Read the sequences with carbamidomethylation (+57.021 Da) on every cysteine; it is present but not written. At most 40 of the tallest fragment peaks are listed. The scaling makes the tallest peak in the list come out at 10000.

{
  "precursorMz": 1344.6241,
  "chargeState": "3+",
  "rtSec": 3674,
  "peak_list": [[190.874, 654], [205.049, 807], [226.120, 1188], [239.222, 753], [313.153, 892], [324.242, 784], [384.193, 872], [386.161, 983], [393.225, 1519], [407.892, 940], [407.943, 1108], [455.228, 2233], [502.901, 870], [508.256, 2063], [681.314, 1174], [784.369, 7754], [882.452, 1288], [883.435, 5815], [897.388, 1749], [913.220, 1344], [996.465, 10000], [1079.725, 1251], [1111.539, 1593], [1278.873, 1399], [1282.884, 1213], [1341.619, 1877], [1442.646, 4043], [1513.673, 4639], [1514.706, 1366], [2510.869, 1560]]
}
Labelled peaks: y3 (393.23), y4 (508.26), y6 (784.37), y7 (883.44), y9 (1111.54), y11 (1341.62), y12 (1442.65), y13 (1513.67), b2 (226.12), b3 (313.15), b4 (384.19), b5 (455.23), b7 (681.31), b9 (897.39), b10 (996.47)
Candidate sequences:
1. PQSAAPETDVPVDTNLIEFDTNYATDDDIVFEDFAR as its M+1 isotope (90%)
Modifications: none
Molecular formula: C177H260N42O66
From protein: Beta-arrestin-2 (ARRB2, P32121)
Species: Homo sapiens
Measured neutral mass: 4030.850 Da (M+1 peak)
Residues whose order the peaks leave open: P1-Q2, P6-E7, T8-D9, P11-Y23, D28-I29, F31-E32, F34-R36

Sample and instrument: Biological source: Homo sapiens. Digestion was done with trypsin. Fragmentation method: HCD.